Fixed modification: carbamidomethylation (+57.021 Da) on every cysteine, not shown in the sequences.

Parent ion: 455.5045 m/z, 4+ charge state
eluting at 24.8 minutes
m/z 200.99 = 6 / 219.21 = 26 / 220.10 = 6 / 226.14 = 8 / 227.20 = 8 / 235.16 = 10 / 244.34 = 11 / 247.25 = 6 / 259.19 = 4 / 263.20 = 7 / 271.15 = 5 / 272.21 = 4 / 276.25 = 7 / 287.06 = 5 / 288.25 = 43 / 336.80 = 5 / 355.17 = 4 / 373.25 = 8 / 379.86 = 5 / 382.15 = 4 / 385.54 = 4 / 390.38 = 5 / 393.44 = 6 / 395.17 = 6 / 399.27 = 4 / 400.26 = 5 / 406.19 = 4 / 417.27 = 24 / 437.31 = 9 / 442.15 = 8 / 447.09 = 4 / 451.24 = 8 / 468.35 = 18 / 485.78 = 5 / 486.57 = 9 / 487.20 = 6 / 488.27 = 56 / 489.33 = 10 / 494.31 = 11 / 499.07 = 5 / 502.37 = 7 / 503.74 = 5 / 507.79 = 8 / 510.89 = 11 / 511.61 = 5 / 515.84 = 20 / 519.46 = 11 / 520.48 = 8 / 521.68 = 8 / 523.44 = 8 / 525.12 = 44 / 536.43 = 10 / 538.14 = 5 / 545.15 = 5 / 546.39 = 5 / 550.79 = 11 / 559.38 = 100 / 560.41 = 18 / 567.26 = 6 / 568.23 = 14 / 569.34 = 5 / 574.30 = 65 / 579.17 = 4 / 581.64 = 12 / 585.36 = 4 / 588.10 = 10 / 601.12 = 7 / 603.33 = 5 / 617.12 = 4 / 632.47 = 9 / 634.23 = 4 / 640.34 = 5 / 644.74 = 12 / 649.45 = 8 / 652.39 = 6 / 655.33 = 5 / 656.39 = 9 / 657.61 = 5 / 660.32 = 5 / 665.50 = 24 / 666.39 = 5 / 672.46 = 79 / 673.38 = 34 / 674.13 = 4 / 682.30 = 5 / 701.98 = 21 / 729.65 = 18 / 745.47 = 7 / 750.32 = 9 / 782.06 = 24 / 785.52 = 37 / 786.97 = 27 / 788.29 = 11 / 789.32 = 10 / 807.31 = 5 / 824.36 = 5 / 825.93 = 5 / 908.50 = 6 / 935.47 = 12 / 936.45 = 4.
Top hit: VFDKEETGKILAAELR, 0.99
Modified residues: none
Elemental formula: C81H135N21O26
Calculated mass: 1817.9887 Da
Mass error: +0.1 ppm
Share of listed intensity explained: 53%
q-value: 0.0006
Protein: Myosin, essential light chain (mlc-3, P53014)
Position in protein: 91-106
Measured neutral mass: 1817.989 Da
Identified fragments: {"559.38": "y5", "672.46": "y6", "574.30": "b10++ or y15+++", "488.27": "y4", "525.12": "y14+++", "288.25": "y2", "785.52": "y7", "673.38": "y6 M+1", "786.97": "y14++", "219.21": "a2", "417.27": "y3", "665.50": "y12++", "701.98": "b13++", "729.65": "y13++", "560.41": "y5 M+1", "536.43": "y10++", "489.33": "y4 M+1", "451.24": "p-H2O++++", "247.25": "b2", "399.27": "y3-H2O"}

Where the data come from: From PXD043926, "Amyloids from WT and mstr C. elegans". Organism: Caenorhabditis elegans. Digestion was done with trypsin. MS2 spectra: HCD, acquired on Orbitrap Fusion Lumos. Fragments were measured at unit resolution, so match them within 0.5 m/z.